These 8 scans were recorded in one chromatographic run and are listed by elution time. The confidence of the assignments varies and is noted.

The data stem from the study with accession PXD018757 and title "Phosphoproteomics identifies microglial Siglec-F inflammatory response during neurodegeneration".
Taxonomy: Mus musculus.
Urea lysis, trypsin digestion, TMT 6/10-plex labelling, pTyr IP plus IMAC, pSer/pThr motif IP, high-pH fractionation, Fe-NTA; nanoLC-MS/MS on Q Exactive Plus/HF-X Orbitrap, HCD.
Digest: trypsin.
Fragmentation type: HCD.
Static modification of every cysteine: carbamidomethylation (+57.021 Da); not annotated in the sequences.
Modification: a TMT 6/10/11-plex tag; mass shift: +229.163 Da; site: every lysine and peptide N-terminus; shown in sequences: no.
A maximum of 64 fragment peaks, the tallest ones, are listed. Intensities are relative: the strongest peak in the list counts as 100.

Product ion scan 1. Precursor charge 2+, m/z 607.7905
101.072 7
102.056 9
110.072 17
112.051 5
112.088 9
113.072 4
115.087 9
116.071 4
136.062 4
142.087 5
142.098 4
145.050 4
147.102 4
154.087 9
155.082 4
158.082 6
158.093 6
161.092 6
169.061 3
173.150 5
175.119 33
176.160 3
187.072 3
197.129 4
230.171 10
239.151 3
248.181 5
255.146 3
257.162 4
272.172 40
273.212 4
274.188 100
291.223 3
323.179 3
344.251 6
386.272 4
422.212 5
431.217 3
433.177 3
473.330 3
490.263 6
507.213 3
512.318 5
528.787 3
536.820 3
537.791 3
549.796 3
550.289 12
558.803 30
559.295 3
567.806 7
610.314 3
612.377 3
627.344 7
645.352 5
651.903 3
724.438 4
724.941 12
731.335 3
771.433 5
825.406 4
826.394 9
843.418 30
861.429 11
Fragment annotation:
R-NH3 immonium 112.088
y1-NH3 158.093
y1 175.119
whole tag 230.171
y2-NH3 257.162
y2 274.188
b1 386.272
b6-H3PO4^2+ 422.212
y4 490.263
b3-H3PO4 512.318
precursor-H3PO4^2+ 558.803
b4-H3PO4 627.344
y7-H3PO4 731.335
b6-H3PO4 843.418
Best hit: RGS[Phospho]DTDVR (prob. 65%); alternatively RGSDT[Phospho]DVR (prob. 35%)
Localization is not certain.
Protein: Rho-associated protein kinase 2 (Rock2, P70336); Organism: Mus musculus; Neutral mass: 1213.566 Da

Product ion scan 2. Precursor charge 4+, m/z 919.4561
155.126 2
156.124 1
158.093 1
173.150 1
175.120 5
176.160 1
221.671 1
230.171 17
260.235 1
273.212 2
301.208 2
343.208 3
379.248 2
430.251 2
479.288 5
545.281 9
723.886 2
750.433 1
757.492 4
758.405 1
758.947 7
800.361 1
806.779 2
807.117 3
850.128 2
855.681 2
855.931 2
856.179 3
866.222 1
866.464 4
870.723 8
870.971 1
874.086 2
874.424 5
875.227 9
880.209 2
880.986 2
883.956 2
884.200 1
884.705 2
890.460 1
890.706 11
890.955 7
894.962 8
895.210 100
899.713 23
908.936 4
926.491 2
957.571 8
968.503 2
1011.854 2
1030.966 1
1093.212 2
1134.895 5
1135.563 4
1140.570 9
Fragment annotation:
y1-NH3 158.093
y1 175.120
whole tag 230.171
a1 273.212
b1 301.208
y3 343.208
y5^2+ 379.248
b2 430.251
y7^2+ 479.288
b3 545.281
y10-NH3^2+ 750.433
y5 757.492
y10^2+ 758.947
b6-H3PO4 800.361
y17^3+ 806.779
y17^3+ isotope 807.117
y12^2+ 880.986
precursor-H3PO4^4+ 894.962
b14-H3PO4^2+ 908.936
y20^3+ 926.491
y7 957.571
b16-H3PO4^2+ 1030.966
Best hit: AEDEGS[Phospho]TEEGGKADEDKSDAEGKPAR (prob. 65%); alternatively AEDEGST[Phospho]EEGGKADEDKSDAEGKPAR (prob. 20%)
Localization is not certain.
Protein: Transcription elongation factor A protein-like 5 (Tceal5, Q8CCT4); Organism: Mus musculus; Neutral mass: 3673.795 Da

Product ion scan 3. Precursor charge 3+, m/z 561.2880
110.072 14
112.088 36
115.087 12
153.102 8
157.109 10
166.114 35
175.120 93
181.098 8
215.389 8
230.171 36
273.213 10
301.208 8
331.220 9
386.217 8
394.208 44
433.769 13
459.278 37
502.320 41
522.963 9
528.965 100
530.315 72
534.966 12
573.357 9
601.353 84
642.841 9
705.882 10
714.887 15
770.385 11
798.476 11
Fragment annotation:
R-NH3 immonium 112.088
y1-H2O 157.109
y2^2+ 166.114
y1 175.120
whole tag 230.171
a1 273.213
b1 301.208
y2 331.220
y6^2+ 394.208
b3 459.278
a4 502.320
b4 530.315
a5 573.357
b5 601.353
y6-NH3 770.385
Best hit: ATGAALT[Phospho]PTEERR (prob. 99%)
Chemical formula: C64[13C]4H118N20[15N]O26P; Precursor error: +1.3 ppm; Matched intensity: 69%; Protein: Unconventional myosin-IXb (Myo9b, Q9QY06); Organism: Mus musculus; Neutral mass: 1680.842 Da; Residues the ladder does not order: T2-G3, L6-T7, P8-E11

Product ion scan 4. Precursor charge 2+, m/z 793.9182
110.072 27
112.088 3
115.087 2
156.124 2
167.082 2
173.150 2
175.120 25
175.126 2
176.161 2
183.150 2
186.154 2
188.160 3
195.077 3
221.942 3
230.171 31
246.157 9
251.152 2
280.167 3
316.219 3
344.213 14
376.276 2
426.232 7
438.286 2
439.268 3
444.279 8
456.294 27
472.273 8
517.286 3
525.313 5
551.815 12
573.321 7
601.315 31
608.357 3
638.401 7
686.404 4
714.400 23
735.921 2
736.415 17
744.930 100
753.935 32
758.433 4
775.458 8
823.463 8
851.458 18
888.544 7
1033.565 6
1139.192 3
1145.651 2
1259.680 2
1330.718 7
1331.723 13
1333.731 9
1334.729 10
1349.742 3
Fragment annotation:
H immonium 110.072
R-NH3 immonium 112.088
y1 175.120
whole tag 230.171
y2 246.157
internal-IH 251.152
a1 316.219
b1 344.213
b5^2+ 426.232
y4-H2O 438.286
y4-NH3 439.268
a2 444.279
y4 456.294
b2 472.273
b7-H3PO4^2+ 517.286
y5-H3PO4 525.313
a3 573.321
b3 601.315
y6-H3PO4 638.401
a4 686.404
b4 714.400
precursor-H3PO4^2+ 744.930
y7-H3PO4 775.458
a5 823.463
b5 851.458
y8-H3PO4 888.544
b7-H3PO4 1033.565
y10-H3PO4 1145.651
Best hit: NQEIHLS[Phospho]PIAR (prob. 99%)
Chemical formula: C63[13C]4H113N19[15N]O22P; Precursor error: +2.4 ppm; Matched intensity: 74%; Protein: Receptor-type tyrosine-protein phosphatase R (Ptprr, Q62132); Organism: Mus musculus; Neutral mass: 1585.822 Da; Residues the ladder does not order: L6-S7, P8-I9

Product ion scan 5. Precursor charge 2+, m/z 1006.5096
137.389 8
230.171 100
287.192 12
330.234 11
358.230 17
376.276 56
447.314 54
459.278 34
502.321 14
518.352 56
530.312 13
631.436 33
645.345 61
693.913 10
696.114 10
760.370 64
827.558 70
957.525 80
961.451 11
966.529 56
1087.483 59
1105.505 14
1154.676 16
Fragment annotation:
whole tag 230.171
b1 287.192
a2 330.234
b2 358.230
y1 376.276
y2 447.314
b3 459.278
a4 502.321
y3 518.352
b4 530.312
y4 631.436
b5 645.345
b6 760.370
y6 827.558
precursor-H3PO4^2+ 957.525
b9 961.451
b11-H3PO4 1087.483
y11-H3PO4 1154.676
Best hit: GATADDSGGGS[Phospho]PVLAAK (prob. 95%)
Chemical formula: C76[13C]8H141N20[15N]2O32P; Precursor error: +0.9 ppm; Matched intensity: 89%; Protein: Formin-2 (Fmn2, Q9JL04); Organism: Mus musculus; Neutral mass: 2011.005 Da; Residues the ladder does not order: S7-G9, G10-S11, P12-V13

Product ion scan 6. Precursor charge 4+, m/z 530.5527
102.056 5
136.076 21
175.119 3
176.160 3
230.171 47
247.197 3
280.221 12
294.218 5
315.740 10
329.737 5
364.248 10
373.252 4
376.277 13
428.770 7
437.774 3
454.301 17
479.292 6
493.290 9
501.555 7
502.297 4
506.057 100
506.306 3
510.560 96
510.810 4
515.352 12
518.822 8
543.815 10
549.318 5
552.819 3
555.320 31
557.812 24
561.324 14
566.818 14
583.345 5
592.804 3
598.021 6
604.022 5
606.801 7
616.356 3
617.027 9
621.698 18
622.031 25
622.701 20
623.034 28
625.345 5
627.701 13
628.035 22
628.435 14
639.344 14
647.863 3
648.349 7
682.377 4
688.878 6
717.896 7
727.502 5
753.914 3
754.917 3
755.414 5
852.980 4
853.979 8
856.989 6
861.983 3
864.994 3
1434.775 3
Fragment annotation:
E immonium 102.056
Y immonium 136.076
whole tag 230.171
b1^2+ 294.218
b2^2+ 329.737
b3-H3PO4^2+ 364.248
y1 376.277
b4-H3PO4^2+ 428.770
y5^2+ 454.301
b5-H3PO4^2+ 493.290
precursor-H3PO4^4+ 506.057
precursor-H3PO4^4+ isotope 506.306
y2-NH3 515.352
y6^2+ 518.822
b6-H3PO4^2+ 557.812
y7^2+ 583.345
b6^2+ 606.801
y3-NH3 628.435
b7-H3PO4^2+ 639.344
y8^2+ 647.863
y9-H3PO4^2+ 682.377
b8-H3PO4^2+ 688.878
y10-H3PO4^2+ 717.896
y4-NH3 727.502
y10-H3PO4 1434.775
Best hit: KAS[Phospho]EEEYVIRK (prob. 99%)
Chemical formula: C83[13C]12H159N19[15N]3O29P; Precursor error: +5.8 ppm; Matched intensity: 45%; Protein: Rho guanine nucleotide exchange factor 6 (Arhgef6, Q8K4I3); Organism: Mus musculus; Neutral mass: 2118.182 Da; Residues the ladder does not order: Y7-R10

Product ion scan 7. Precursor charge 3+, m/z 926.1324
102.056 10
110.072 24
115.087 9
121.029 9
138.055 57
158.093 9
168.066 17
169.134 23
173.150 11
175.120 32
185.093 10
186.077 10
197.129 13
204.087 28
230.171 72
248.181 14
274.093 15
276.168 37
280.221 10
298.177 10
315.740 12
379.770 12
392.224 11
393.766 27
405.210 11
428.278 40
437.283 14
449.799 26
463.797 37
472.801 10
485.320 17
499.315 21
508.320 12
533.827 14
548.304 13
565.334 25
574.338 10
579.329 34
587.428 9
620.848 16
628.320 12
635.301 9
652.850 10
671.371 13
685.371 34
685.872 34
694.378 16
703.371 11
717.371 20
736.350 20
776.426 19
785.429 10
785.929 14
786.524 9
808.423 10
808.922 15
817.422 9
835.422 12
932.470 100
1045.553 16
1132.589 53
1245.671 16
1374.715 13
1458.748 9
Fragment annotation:
E immonium 102.056
y1-NH3 158.093
internal-PV-CO 169.134
y1 175.120
internal-PV 197.129
whole tag 230.171
y2 276.168
internal-SLP 298.177
b3^2+ 393.766
y3 405.210
b4-H3PO4^2+ 428.278
b5-H3PO4^2+ 463.797
b6-H3PO4^2+ 499.315
b6^2+ 548.304
b7-H3PO4^2+ 579.329
b1 587.428
b7^2+ 628.320
y5 635.301
b8-H3PO4^2+ 652.850
b9-H3PO4^2+ 717.371
y6 736.350
b3 786.524
b11-H3PO4^2+ 817.422
y7 835.422
y8 932.470
y9 1045.553
y10 1132.589
y11 1245.671
y12 1374.715
Best hit: KAQS[Phospho]AACM[Oxidation]EISLPVTTEETR (prob. 99%)
Chemical formula: C107[13C]8H197N28[15N]2O42PS2; Precursor error: +5.9 ppm; Matched intensity: 55%; Protein: Syntaxin-binding protein 5-like (Stxbp5l, Q5DQR4); Organism: Mus musculus; Neutral mass: 2775.375 Da; Residues the ladder does not order: A2-Q3, S4-A6, T16-E17

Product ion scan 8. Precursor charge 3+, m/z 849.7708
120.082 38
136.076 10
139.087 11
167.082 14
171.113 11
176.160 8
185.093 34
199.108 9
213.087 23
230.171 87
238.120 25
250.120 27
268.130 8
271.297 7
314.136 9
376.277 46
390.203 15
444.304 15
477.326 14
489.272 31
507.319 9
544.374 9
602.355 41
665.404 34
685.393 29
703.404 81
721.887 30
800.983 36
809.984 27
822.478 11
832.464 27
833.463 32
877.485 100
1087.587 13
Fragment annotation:
F immonium 120.082
internal-PT-CO 171.113
internal-PD-CO 185.093
internal-PT 199.108
internal-PD 213.087
whole tag 230.171
internal-PDT 314.136
y1 376.277
b1 390.203
y2 477.326
b2 489.272
b3 602.355
y4 665.404
b4-H2O 685.393
b4 703.404
b5-H2O 832.464
y6 877.485
b8-H3PO4 1087.587
Best hit: CVLTFPAS[Phospho]PTSSIPDTSTK (prob. 85%)
Chemical formula: C103[13C]8H182N23[15N]2O38PS; Precursor error: +6.3 ppm; Matched intensity: 70%; Protein: DENN domain-containing protein 2A (Dennd2a, Q8C4S8); Organism: Mus musculus; Neutral mass: 2546.291 Da; Residues the ladder does not order: F5-I13, P14-D15, T16-S17